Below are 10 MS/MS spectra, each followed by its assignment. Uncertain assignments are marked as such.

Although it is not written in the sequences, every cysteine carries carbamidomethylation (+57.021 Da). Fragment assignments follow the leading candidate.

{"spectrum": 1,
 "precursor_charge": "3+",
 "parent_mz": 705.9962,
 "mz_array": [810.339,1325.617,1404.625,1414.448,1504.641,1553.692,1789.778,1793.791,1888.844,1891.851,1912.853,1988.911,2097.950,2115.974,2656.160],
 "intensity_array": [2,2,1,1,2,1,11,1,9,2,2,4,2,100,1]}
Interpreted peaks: 810.339 = y15^2; 1789.778 = y17; 1888.844 = y18; 1553.692 = b16; 1912.853 = b19; 2115.974 = precursor
Proposed peptide: GAVVGIDLGTTNSCVAVMEGK and a calcium ion in place of two protons (+37.947 Da), position not fixed by the fragments
ID confidence: 0.40

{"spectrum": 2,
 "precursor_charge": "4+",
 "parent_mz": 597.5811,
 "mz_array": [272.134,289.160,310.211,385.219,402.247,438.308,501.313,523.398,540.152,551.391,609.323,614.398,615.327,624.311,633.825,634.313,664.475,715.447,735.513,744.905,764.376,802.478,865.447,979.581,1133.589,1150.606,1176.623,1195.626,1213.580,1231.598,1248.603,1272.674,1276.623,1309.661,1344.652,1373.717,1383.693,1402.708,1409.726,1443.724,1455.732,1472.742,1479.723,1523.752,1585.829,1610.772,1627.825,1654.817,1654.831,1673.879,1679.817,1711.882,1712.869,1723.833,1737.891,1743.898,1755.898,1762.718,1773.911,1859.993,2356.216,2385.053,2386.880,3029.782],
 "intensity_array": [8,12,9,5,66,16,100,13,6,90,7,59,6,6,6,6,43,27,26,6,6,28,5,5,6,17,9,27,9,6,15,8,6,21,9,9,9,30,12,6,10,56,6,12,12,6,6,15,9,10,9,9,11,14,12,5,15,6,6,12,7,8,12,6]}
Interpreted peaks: 289.160 = y2; 402.247 = y3; 501.313 = y4; 614.398 = y5; 715.447 = y6; 802.478 = y7; 1309.661 = y12; 1523.752 = y14; 1723.833 = y16; 438.308 = b4; 551.391 = b5; 664.475 = b6; 735.513 = b7; 979.581 = b9; 1272.674 = b12; 1472.742 = b14; 1585.829 = b15; 1773.911 = b17; 272.134 = y2-NH3; 385.219 = y3-NH3; 1383.693 = b13-H2O; 1455.732 = b14-NH3; 1755.898 = b17-H2O; 523.398 = a5; 310.211 = int PLV
Proposed peptide: KPLVIIAEDVDGEALSTLVLNR, carrying a sodium ion in place of a proton (+21.982 Da) at an undetermined site
ID confidence: 0.90

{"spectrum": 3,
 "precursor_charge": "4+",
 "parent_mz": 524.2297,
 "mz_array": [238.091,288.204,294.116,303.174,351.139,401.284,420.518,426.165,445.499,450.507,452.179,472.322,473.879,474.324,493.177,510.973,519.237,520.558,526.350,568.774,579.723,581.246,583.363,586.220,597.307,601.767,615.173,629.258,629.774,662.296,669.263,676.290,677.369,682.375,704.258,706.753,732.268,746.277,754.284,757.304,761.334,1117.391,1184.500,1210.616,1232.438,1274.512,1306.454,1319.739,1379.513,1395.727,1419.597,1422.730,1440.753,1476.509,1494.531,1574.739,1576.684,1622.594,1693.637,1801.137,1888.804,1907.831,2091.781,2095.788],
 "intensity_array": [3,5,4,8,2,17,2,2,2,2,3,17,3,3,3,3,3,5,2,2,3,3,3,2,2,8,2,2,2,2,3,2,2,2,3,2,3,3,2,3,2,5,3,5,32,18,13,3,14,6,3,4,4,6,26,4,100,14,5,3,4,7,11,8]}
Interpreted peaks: 288.204 = y2; 401.284 = y3; 472.322 = y4; 629.774 = y11^2; 1117.391 = b11; 1232.438 = b12; 1379.513 = b13; 1494.531 = b14; 1622.594 = b15; 1693.637 = b16; 583.363 = y5-NH3; 1184.500 = y10-NH3; 1888.804 = y17-NH3; 1476.509 = b14-H2O
Proposed peptide: STNGDTFLGGEDFDQALLR, carrying a calcium ion in place of two protons (+37.947 Da) at an undetermined site
ID confidence: 0.40

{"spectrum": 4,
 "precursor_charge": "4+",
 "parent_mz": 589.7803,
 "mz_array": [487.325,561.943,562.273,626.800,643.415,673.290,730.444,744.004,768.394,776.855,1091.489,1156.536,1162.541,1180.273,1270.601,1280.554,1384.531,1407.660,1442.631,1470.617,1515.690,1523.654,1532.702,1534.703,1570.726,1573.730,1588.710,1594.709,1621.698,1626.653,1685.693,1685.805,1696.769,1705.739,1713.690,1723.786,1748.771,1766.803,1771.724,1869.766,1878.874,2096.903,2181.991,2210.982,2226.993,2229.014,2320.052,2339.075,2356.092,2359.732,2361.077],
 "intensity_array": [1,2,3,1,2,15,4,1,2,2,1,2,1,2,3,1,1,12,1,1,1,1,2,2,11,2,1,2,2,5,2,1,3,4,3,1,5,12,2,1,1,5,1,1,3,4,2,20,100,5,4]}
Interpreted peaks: 487.325 = y4; 643.415 = y6; 730.444 = y7; 1270.601 = y11; 1407.660 = y12; 1570.726 = y13; 561.943 = y14^3; 673.290 = b6; 1384.531 = b11; 1626.653 = b13; 1713.690 = b14; 1869.766 = b16; 2096.903 = b18; 626.800 = y11-H2O^2; 776.855 = y13-H2O^2; 1685.693 = a14; 2356.092 = precursor; 562.273 = y14^3+i
Proposed peptide: TREGNDLYHEMIESGVINLK with a potassium ion in place of a proton (+37.956 Da); the site is not settled
ID confidence: 0.40

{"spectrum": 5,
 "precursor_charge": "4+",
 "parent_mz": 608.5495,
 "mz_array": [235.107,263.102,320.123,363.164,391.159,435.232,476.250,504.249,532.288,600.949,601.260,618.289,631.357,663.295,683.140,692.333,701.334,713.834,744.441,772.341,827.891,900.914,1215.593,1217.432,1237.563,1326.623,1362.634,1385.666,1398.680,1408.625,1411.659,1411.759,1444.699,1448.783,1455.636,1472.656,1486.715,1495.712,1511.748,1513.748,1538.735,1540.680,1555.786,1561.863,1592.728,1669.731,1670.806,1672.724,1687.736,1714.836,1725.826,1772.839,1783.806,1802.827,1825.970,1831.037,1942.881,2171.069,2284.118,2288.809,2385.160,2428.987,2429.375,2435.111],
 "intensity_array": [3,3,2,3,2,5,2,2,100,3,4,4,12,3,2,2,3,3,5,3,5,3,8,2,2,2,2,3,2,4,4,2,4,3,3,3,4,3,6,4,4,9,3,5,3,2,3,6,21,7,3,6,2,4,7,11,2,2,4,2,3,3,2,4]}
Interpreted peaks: 435.232 = y3; 532.288 = y4; 631.357 = y5; 744.441 = y6; 1385.666 = y11; 1486.715 = y12; 1714.836 = y14; 2284.118 = y20; 263.102 = b2; 320.123 = b3; 391.159 = b4; 504.249 = b5; 618.289 = b6; 1472.656 = b13; 1687.736 = b15; 601.260 = b6-NH3; 1326.623 = b12-H2O; 1455.636 = b13-NH3; 1669.731 = b15-H2O; 1783.806 = b16-NH3; 235.107 = a2; 363.164 = a4; 476.250 = a5
Proposed peptide: FDGALNVDLTEFQTNLVPYPR, carrying a sodium ion in place of a proton (+21.982 Da) at an undetermined site
ID confidence: 0.90

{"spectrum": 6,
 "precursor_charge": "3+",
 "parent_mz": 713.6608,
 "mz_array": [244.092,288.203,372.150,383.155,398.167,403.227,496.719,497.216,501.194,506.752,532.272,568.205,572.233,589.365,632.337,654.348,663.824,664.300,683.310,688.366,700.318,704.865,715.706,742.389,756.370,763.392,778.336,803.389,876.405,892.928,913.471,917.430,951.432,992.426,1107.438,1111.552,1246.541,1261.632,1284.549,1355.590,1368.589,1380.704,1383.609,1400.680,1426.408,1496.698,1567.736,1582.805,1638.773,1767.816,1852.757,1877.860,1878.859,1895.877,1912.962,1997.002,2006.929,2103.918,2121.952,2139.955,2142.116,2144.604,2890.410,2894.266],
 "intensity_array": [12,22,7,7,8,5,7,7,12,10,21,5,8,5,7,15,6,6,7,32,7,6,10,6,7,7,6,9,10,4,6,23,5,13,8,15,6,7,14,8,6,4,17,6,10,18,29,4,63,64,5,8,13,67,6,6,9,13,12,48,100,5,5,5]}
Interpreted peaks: 288.203 = y2; 403.227 = y3; 532.272 = y4; 688.366 = y6; 803.389 = y7; 917.430 = y8; 1284.549 = y11; 1383.609 = y12; 1496.698 = y13; 1567.736 = y14; 1638.773 = y15; 1767.816 = y16; 1895.877 = y17; 244.092 = b2; 372.150 = b3; 501.194 = b4; 572.233 = b5; 992.426 = b9; 683.310 = y12-H2O^2; 1877.860 = y17-H2O; 1878.859 = y17-NH3; 2006.929 = y18-NH3
Proposed peptide: DQQEAALVDMVNDGVEDLR + a sodium ion in place of a proton (+21.982 Da) (site open)
ID confidence: 0.90

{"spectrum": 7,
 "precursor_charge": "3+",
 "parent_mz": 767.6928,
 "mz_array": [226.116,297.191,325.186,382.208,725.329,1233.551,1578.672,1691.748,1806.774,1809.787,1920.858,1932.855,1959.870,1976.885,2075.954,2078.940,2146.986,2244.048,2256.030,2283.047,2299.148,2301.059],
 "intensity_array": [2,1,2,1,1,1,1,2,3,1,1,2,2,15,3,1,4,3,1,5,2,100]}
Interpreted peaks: none
Proposed peptide: none found

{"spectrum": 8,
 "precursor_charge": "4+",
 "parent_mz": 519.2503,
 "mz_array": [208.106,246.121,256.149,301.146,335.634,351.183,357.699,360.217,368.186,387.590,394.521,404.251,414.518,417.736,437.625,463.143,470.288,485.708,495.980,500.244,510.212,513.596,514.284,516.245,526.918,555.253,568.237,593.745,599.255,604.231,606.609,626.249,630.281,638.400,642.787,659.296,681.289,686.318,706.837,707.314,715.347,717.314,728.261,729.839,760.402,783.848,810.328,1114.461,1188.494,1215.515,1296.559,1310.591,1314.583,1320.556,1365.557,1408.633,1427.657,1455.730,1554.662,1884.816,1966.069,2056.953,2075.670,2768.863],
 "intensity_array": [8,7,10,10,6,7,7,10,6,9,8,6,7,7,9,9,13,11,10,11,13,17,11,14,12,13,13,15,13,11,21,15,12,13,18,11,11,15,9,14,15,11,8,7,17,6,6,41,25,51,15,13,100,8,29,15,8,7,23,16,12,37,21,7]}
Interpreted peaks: 404.251 = y4; 1114.461 = y11; 1215.515 = y12; 1314.583 = y13; 1427.657 = y14; 500.244 = b5; 760.402 = b7; 351.183 = y8-H2O^2; 599.255 = y12-H2O^2; 1296.559 = y13-H2O; 368.186 = b4-NH3; 630.281 = b6-NH3; 555.253 = b10-H2O^2; 783.848 = b15-NH3^2
Proposed peptide: QKGADFLVTEVENGGSLGSK plus a calcium ion in place of two protons (+37.947 Da), site not determined
ID confidence: 0.40

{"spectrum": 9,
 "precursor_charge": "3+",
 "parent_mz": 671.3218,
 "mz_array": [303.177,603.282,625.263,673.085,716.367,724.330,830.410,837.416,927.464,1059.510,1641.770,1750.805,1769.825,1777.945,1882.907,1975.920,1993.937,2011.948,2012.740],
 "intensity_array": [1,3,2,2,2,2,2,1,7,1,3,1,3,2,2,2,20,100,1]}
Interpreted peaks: 1641.770 = y14; 1769.825 = y15; 1882.907 = y16; 1750.805 = b15; 2011.948 = precursor
Proposed peptide: ELQEVIALTSQELEESR with a calcium ion in place of two protons (+37.947 Da); the site is not settled
ID confidence: 0.40

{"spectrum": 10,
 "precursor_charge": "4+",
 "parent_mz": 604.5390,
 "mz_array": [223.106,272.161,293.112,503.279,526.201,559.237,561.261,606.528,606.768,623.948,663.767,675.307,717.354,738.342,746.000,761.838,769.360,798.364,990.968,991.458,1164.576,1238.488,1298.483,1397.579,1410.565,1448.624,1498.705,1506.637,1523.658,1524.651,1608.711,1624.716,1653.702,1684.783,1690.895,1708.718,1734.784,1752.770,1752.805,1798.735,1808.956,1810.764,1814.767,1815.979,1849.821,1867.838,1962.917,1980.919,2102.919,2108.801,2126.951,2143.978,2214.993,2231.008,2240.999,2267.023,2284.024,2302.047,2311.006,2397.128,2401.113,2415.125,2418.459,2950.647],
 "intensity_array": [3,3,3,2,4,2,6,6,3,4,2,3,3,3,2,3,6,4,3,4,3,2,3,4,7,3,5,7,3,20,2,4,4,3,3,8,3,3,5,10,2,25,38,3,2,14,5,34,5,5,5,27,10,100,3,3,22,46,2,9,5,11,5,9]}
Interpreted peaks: 503.279 = y4; 663.767 = y11^2; 1397.579 = y12; 1624.716 = y14; 1752.805 = y15; 1867.838 = y16; 1980.919 = y17; 990.968 = y17^2; 2143.978 = y18; 2231.008 = y19; 2302.047 = y20; 272.161 = b3; 1498.705 = b13; 1734.784 = y15-H2O; 1849.821 = y16-H2O; 1962.917 = y17-H2O; 2126.951 = y18-NH3; 2284.024 = y20-H2O; 2415.125 = precursor
Proposed peptide: LASYLDKVQALEEANNDLENK plus a calcium ion in place of two protons (+37.947 Da), site not determined
ID confidence: 0.90

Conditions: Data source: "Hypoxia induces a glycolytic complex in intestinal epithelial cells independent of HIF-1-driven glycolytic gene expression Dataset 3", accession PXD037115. Origin (species): Homo sapiens. The proteins had been digested by trypsin. The data come from Q Exactive. Peaks come from MaxQuant's processed lists, in which most multiply charged fragments are given as 1+.